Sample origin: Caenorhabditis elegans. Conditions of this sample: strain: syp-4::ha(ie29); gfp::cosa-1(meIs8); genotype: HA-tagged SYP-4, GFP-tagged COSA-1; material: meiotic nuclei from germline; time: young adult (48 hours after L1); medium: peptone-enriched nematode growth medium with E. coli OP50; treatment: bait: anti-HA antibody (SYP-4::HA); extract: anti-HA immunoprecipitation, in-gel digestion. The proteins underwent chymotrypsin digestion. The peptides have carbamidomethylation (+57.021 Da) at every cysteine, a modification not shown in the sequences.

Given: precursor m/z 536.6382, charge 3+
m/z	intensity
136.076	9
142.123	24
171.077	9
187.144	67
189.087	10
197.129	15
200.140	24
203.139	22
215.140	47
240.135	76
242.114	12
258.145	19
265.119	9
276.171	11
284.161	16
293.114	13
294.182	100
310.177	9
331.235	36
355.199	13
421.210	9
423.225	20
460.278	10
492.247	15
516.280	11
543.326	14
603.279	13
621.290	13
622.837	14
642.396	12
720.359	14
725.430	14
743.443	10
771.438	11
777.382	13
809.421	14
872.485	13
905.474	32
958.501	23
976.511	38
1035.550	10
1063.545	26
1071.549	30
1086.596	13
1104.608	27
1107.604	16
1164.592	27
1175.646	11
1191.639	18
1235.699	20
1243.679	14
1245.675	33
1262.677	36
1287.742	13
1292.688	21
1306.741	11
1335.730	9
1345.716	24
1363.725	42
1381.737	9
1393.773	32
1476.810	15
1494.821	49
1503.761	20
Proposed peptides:
1) ITSAKGAKVEYEKAL (prob. 0.99)
Mods: none; Formula: C72H122N18O23; Precursor error: -0.2 ppm; Intensity explained: 29%; Bonds covered: 9 of 14; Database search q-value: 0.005; Source protein: Chaperonin homolog Hsp-60, mitochondrial (hsp-60, P50140); Residues: 220-234; Measured neutral mass: 1606.893 Da; Residues whose order the peaks leave open: G6-Y11
Matched peaks: imm Y 136.076 | a(2) 187.144 | b(2)-H2O 197.129 | y(2) 203.139 | b(2) 215.140 | b(3)-H2O 284.161 | y(3) 331.235 | b(4)-H2O 355.199 | int YEK 421.210 | y(4) 460.278 | int YEKA 492.247 | y(10) 1107.604 | y(11) 1235.699 | y(12) 1306.741 | y(13) 1393.773 | b(14) 1476.810 | y(14) 1494.821